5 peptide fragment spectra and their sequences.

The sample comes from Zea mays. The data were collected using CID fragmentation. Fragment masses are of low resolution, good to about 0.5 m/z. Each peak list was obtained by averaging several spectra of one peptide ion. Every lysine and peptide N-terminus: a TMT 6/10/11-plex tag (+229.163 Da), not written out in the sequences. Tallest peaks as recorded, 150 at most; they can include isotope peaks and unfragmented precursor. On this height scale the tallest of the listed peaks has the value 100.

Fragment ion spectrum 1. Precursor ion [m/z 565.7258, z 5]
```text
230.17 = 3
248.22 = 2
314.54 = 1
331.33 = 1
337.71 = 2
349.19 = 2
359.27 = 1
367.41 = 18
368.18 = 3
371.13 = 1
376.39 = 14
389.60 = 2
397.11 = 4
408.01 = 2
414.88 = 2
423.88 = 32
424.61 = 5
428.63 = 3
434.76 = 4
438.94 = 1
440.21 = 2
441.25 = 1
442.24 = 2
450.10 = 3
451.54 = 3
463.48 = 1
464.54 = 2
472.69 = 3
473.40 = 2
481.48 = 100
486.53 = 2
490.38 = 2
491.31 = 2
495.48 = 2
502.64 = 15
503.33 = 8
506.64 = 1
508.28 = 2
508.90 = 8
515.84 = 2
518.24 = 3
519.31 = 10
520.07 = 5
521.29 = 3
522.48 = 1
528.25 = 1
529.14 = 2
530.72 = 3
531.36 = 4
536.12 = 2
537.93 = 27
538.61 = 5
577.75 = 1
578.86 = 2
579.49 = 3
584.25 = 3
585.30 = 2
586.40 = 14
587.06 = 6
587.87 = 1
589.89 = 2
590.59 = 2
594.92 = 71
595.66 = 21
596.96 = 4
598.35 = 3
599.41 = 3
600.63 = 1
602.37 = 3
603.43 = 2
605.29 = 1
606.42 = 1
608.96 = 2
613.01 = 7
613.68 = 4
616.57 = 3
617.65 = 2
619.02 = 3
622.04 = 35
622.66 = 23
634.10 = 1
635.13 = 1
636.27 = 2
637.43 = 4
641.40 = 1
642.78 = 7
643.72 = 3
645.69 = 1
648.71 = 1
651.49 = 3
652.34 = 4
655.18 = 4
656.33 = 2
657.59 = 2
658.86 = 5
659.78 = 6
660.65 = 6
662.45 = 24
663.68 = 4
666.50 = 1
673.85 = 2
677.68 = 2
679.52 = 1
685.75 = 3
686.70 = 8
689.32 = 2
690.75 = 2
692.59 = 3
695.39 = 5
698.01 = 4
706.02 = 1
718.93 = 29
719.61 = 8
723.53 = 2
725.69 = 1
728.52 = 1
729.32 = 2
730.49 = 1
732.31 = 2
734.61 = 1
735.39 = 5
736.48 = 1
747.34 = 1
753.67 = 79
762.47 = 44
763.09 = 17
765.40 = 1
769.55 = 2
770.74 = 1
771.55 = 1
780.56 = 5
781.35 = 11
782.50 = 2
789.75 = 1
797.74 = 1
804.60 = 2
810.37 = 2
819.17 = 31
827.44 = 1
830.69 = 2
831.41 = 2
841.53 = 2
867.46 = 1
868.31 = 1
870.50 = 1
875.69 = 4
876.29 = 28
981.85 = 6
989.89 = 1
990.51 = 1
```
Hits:
  ENFDFRPGMISINLDLKK (secure)
What each peak is: 367.41 is y2²⁺, 376.39 is y1, 423.88 is y3²⁺, 481.48 is y4²⁺, 537.93 is y5²⁺, 594.92 is y6²⁺, 662.45 is b9²⁺, 718.93 is b10²⁺, 735.39 is b4, 736.48 is b4+i, 753.67 is b11-H2O²⁺, 762.47 is b11²⁺, 819.17 is b12²⁺, 876.29 is b13²⁺

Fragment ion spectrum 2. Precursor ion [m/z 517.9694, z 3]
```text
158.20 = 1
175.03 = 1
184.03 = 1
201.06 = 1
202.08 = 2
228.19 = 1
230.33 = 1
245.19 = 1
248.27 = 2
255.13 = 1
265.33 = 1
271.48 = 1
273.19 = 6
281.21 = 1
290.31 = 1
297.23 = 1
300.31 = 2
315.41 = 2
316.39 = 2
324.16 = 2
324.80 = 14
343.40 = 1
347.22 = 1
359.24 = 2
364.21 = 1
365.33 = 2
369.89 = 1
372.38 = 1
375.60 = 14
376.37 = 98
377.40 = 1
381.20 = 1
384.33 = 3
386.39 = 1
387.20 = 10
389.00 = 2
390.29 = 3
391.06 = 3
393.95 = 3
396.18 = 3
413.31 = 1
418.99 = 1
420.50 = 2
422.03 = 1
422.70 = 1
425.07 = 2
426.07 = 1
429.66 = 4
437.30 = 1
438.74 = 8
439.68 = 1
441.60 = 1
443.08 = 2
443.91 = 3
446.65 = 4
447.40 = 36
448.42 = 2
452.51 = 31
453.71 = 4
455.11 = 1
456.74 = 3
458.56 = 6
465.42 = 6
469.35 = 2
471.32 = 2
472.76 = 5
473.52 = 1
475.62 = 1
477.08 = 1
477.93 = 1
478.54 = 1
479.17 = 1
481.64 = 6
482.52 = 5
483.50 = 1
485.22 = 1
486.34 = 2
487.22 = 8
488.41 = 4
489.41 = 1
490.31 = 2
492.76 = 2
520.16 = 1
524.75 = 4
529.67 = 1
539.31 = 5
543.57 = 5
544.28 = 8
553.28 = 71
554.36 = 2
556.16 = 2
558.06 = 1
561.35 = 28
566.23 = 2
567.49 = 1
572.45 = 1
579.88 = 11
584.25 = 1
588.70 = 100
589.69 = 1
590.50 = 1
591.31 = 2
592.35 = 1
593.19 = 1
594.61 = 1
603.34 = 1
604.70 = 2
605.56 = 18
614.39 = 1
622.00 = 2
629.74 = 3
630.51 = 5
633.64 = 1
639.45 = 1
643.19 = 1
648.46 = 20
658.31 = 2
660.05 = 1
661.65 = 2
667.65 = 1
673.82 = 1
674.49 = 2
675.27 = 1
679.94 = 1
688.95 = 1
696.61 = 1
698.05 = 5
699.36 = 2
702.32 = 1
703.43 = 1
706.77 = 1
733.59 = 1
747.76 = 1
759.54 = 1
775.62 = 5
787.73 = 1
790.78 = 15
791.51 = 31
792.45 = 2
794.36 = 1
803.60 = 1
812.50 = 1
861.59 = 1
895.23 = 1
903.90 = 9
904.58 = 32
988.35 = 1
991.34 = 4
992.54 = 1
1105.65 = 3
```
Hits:
  FLDWLSGGAK (secure)
What each peak is: 324.80 is y5²⁺, 376.37 is y1, 377.40 is y1+i, 443.91 is b5-H2O²⁺, 447.40 is y2, 448.42 is y2+i, 452.51 is b5²⁺, 553.28 is b8²⁺, 561.35 is y4, 588.70 is y9²⁺ or b9²⁺, 605.56 is b3, 648.46 is y5, 791.51 is b4, 792.45 is b4+i, 904.58 is b5, 1105.65 is b8

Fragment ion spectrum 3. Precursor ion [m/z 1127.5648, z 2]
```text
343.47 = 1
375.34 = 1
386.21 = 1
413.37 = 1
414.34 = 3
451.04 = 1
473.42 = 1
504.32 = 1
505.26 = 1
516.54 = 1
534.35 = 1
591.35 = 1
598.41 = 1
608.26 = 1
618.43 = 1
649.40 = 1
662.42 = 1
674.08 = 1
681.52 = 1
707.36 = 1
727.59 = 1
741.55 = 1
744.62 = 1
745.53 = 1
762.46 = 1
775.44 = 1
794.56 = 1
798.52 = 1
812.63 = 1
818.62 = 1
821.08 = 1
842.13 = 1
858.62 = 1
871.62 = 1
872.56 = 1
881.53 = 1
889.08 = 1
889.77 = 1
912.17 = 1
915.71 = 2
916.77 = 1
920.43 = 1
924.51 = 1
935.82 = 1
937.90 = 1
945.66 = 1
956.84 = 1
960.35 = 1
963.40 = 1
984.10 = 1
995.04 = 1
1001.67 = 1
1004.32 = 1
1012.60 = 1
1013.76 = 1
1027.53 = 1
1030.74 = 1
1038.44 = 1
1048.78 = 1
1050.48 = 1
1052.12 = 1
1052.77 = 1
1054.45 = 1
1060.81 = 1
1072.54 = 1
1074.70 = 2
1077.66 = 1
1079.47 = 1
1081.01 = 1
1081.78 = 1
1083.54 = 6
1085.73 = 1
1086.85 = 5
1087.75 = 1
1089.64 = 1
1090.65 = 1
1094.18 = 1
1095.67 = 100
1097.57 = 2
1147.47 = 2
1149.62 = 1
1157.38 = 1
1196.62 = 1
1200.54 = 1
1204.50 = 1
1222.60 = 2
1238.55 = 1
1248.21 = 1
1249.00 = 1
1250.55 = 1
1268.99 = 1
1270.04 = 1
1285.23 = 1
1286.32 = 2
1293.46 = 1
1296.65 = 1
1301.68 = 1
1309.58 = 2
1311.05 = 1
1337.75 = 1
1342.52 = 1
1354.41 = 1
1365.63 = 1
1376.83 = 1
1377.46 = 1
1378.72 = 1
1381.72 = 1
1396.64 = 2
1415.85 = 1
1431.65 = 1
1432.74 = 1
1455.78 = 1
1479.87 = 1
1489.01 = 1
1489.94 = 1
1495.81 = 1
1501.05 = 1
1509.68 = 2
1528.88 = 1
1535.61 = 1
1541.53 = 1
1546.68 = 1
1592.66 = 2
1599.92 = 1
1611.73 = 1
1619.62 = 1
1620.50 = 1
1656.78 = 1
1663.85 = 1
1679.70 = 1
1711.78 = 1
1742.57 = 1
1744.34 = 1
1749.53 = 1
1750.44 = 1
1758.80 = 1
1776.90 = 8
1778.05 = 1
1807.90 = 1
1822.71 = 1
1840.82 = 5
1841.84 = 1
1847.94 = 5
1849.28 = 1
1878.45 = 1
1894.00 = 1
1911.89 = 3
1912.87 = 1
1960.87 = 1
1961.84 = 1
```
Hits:
  IAPSM[+15.9949]LSSDFANLASEAER (probable)
What each peak is: 414.34 is b2, 1396.64 is y13, 1509.68 is y14, 1840.82 is y17, 1841.84 is y17+i, 1911.89 is y18, 1912.87 is y18+i

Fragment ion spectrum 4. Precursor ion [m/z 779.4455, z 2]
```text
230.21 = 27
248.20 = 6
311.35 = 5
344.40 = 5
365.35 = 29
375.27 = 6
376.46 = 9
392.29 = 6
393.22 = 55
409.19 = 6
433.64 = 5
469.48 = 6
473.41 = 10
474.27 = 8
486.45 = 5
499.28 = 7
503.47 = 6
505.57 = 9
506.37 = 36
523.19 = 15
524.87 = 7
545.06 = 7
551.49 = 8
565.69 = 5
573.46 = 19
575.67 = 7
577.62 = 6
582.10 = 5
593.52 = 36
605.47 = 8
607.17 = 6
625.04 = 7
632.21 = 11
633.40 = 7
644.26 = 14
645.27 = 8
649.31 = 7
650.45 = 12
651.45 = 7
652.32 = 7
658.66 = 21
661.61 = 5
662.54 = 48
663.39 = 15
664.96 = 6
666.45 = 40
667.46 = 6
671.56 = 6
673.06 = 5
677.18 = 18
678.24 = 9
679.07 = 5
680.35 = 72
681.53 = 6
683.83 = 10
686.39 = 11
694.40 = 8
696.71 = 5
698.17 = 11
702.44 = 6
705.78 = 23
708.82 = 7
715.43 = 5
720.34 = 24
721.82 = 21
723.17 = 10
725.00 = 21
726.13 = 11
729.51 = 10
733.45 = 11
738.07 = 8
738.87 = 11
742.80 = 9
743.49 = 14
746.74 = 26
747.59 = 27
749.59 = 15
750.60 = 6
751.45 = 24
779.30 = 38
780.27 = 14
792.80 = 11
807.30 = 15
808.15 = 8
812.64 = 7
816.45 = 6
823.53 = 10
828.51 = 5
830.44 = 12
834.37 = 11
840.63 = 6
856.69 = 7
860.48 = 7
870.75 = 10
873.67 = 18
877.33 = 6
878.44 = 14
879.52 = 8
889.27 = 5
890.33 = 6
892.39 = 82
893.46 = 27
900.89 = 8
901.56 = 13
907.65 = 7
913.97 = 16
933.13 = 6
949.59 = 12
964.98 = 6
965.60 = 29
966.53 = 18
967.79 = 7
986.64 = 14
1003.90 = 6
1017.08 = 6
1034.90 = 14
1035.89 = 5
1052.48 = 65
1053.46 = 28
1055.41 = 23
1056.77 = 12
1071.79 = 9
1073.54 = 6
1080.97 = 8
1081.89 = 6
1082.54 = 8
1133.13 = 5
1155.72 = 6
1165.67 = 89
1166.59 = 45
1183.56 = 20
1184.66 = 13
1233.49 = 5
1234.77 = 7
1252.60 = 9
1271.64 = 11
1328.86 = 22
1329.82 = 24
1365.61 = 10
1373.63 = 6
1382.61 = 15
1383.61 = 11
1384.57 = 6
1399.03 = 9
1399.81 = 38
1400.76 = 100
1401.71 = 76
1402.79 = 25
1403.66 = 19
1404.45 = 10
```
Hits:
  YLSSVLYQSIR (secure)
What each peak is: 365.35 is a1, 375.27 is y3, 393.22 is b1, 503.47 is y4, 506.37 is b2, 593.52 is b3, 649.31 is y5-NH3, 662.54 is b4-H2O, 663.39 is b4-H2O+i, 666.45 is y5, 667.46 is y5+i, 680.35 is b4, 681.53 is b4+i, 860.48 is y7-H2O, 878.44 is y7, 879.52 is y7+i, 892.39 is b6, 893.46 is b6+i, 965.60 is y8, 966.53 is y8+i, 1052.48 is y9, 1053.46 is y9+i, 1055.41 is b7, 1165.67 is y10, 1166.59 is y10+i, 1183.56 is b8, 1184.66 is b8+i, 1252.60 is b9-H2O

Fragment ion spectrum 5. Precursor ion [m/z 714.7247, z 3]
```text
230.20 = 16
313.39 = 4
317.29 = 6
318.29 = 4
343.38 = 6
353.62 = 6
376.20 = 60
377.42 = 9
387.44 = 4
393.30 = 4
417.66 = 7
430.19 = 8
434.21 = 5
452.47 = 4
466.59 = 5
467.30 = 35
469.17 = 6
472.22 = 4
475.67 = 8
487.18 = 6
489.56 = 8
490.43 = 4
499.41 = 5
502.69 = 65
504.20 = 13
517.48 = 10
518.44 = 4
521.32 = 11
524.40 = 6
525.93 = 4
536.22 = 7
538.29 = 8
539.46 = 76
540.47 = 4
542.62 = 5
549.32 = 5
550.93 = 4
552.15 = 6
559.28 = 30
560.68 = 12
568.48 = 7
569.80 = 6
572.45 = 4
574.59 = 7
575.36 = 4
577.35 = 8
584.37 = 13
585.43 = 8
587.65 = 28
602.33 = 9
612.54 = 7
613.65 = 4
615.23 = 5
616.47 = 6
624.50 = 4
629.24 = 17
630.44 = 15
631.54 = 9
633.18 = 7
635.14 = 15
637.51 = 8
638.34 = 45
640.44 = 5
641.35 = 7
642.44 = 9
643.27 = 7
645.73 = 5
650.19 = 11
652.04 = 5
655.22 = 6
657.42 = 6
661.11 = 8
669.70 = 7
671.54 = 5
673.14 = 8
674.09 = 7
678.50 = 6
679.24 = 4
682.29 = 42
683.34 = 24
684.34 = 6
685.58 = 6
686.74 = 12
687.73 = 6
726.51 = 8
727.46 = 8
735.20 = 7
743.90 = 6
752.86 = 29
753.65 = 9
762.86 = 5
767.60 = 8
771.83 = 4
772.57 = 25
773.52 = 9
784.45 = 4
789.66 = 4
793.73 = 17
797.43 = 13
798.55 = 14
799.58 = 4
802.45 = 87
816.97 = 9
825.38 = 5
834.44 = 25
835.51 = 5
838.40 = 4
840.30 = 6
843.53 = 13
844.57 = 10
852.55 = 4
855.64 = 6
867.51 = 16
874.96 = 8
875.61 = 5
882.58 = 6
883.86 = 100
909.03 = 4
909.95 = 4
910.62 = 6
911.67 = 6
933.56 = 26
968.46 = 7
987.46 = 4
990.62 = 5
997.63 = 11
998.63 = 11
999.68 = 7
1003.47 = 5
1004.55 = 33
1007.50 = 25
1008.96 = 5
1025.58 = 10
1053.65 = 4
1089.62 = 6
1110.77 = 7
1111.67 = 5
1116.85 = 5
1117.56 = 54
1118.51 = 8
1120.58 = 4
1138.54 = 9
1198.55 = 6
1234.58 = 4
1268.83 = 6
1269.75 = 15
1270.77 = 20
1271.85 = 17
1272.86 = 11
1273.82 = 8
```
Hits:
  GNAYAQVAIGTNDVYK (secure)
What each peak is: 376.20 is y1, 467.30 is b7²⁺, 472.22 is b3, 502.69 is b8²⁺, 521.32 is y2-H2O, 539.46 is y2, 540.47 is y2+i, 559.28 is b9²⁺, 638.34 is y3 or b11²⁺, 752.86 is b13²⁺, 802.45 is b14²⁺, 834.44 is b6, 835.51 is b6+i, 867.51 is y5, 874.96 is b15-H2O²⁺, 883.86 is b15²⁺, 933.56 is b7, 968.46 is y6, 1004.55 is b8, 1007.50 is y7-H2O, 1025.58 is y7, 1117.56 is b9, 1118.51 is b9+i, 1138.54 is y8